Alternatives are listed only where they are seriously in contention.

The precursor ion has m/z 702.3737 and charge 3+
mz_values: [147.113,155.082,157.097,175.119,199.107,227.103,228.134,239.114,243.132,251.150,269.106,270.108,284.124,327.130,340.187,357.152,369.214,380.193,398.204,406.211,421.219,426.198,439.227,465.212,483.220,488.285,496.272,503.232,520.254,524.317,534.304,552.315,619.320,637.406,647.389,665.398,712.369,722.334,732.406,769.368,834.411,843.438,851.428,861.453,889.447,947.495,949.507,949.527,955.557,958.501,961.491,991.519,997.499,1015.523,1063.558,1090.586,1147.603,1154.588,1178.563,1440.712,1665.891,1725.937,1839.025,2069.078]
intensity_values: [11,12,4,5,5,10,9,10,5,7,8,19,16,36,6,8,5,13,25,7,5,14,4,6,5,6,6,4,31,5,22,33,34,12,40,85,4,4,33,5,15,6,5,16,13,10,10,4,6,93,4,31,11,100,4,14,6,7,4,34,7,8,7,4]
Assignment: HTVTLIPGDGVGPELVNC[Carbamidomethyl]VK, 0.99
Modified residues: carbamidomethylation on C18 | Calculated mass: 2104.0987 Da | Error: +0.3 ppm | Matched intensity: 78% | Backbone bonds with an ion: 13 of 19 | Neutral mass: 2104.099 Da | Stretches of unproven order: H1-T2, V3-T4, P7-G10, C18-V19
Assigned peaks: {"y1": 147.113, "y3": 406.211, "y4": 520.254, "y5": 619.320, "y6": 732.406, "y7": 861.453, "y8": 958.501, "y9": 1015.523, "y14": 1440.712, "b2": 239.114, "b4": 439.227, "b5": 552.315, "b6": 665.398, "b10": 991.519, "b11": 1090.586, "b12": 1147.603, "y4-NH3": 503.232, "y7-H2O": 843.438, "y11-NH3": 1154.588, "b4-H2O": 421.219, "b5-H2O": 534.304, "b6-H2O": 647.389, "a5": 524.317, "a6": 637.406, "int. PG": 155.082, "int. GV": 157.097, "int. PE-CO": 199.107, "int. PE": 227.103, "int. EL": 243.132, "int. PGD": 270.108, "int. GPE": 284.124, "int. PGDG": 327.130, "int. PEL": 340.187, "int. PGDGV": 426.198, "int. PGDGVG": 483.220}

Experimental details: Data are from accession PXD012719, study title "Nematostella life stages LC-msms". The sample was obtained from Nematostella vectensis. Digestion enzyme: trypsin. These spectra were measured on Q Exactive. Note that fragments of known charge are reported as if singly charged.